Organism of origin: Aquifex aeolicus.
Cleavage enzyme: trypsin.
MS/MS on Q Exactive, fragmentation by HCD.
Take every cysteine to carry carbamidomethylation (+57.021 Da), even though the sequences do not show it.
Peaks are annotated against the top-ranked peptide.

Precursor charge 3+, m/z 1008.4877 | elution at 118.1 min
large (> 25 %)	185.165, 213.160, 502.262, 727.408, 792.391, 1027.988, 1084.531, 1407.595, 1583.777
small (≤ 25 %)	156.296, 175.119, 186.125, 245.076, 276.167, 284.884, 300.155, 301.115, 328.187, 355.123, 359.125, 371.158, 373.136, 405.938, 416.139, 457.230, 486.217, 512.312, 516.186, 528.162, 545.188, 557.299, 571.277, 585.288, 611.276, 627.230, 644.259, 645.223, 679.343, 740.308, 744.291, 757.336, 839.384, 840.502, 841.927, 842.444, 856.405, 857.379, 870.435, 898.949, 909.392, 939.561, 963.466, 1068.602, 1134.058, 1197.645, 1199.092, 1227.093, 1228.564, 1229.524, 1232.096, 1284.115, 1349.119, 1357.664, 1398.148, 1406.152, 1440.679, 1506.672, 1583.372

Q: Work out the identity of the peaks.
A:
175.119	y1 +R
276.167	y2 +T
502.262	y4 +PE
727.408	y6 +PK
840.502	y7 +L
939.561	y8 +V
1068.602	y9 +E
1197.645	y10 +E
1357.664	y11 +C
679.343	y11++
1583.777	y13 +PE
792.391	y13++
841.927	y14++ +V
898.949	y15++ +N
963.466	y16++ +E
1027.988	y17++ +E
1084.531	y18++ +L
1134.058	y19++ +V
1227.093	y21++ +GE
1284.115	y22++ +N
1406.152	y24++ +DE
213.160	b2 +IV
328.187	b3 +D
457.230	b4 +E
571.277	b5 +N
757.336	b7 +GE
856.405	b8 +V
1440.679	b13
611.276	b6-NH3
740.308	b7-NH3
839.384	b8-NH3
185.165	a2
245.076	int DE
301.115	int ENG
355.123	int EEN-H2O
373.136	int EEN
416.139	int DENG
486.217	int LEEN
645.223	int PECEE
744.291	int PECEEV

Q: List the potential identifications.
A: IVDENGEVLEENVPECEEVLPKPETR
Probability correct: 0.99
Alternative assignments: n/a

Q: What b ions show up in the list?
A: b2, b3, b4, b5, b7, b8 and b13.

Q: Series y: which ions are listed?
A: y1, y2, y4, y6, y7, y8, y9, y10, y11, y13, y14, y15, y16, y17, y18, y19, y21, y22 and y24.